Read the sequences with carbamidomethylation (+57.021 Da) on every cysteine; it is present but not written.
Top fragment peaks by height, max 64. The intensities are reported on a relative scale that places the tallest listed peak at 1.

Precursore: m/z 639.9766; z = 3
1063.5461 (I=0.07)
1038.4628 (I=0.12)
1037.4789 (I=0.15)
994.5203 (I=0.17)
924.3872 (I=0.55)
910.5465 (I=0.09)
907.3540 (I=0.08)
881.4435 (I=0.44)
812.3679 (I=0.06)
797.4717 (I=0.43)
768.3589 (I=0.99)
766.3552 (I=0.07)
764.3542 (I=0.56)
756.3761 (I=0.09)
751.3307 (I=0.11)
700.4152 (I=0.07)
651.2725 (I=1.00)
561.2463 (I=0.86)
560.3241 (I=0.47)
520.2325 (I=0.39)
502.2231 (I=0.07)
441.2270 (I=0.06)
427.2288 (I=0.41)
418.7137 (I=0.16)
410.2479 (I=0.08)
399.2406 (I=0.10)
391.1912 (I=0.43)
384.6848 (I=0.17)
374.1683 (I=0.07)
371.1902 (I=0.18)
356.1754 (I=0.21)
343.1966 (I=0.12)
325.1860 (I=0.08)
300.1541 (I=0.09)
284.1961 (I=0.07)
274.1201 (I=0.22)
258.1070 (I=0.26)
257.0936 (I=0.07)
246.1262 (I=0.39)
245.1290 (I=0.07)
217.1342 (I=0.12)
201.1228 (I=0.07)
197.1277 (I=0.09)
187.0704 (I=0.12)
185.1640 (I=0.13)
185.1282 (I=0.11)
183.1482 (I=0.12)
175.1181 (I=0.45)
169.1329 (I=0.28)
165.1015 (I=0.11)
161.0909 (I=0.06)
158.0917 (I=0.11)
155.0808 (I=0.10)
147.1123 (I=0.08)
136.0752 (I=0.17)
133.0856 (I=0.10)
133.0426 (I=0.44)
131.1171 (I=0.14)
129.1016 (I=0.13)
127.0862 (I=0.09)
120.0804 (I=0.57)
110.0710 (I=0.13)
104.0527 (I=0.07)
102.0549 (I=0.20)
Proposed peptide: GPVRENDILCLMESER
Estimated probability: 0.99
Calculated monoisotopic mass: 1916.9084 Da
Precursor error: -0.2 ppm
Share of listed intensity explained: 57%
Bonds covered: 10 of 15
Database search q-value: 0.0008
From protein: Ribosomal 40S subunit protein S28B (DASC09_003420, A0AAV5QEH0)
Observed mass: 1916.908 Da
Order taken from the database: G1-P2, V3-R4, E5-D7, S14-E15
Interpreted peaks: immonium E 102.0549 | immonium M 104.0527 | a2 127.0862 | immonium C(cam) 133.0426 | b2 155.0808 | y1-17 158.0917 | int(PV-28) 169.1329 | y1 175.1181 | int(PV) 197.1277 | int(LM-28) 217.1342 | int(LM) 245.1290 | int(LC-28) 246.1262 | int(LC) 274.1201 | y3-17 374.1683 | b7(2+) 384.6848 | y3 391.1912 | b4 410.2479 | b8(2+) 441.2270 | y4-18 502.2231 | y4 520.2325 | y5 651.2725 | b7-17 751.3307 | y6 764.3542 | b7 768.3589 | b8 881.4435 | y7-17 907.3540 | y7 924.3872 | b9 994.5203 | y8 1037.4789

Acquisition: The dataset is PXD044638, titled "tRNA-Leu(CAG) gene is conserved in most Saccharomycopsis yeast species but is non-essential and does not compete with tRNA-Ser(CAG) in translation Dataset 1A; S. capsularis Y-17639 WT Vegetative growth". Species of origin: Saccharomycopsis capsularis. Recorded for this sample: strain: NRRL Y-17639; genotype: wild type; material: cells; medium: YPD agar; time: vegetative growth, 3 days. Proteolysis was carried out with trypsin. Mass spectrometer: Q Exactive. Fragmentation method: HCD.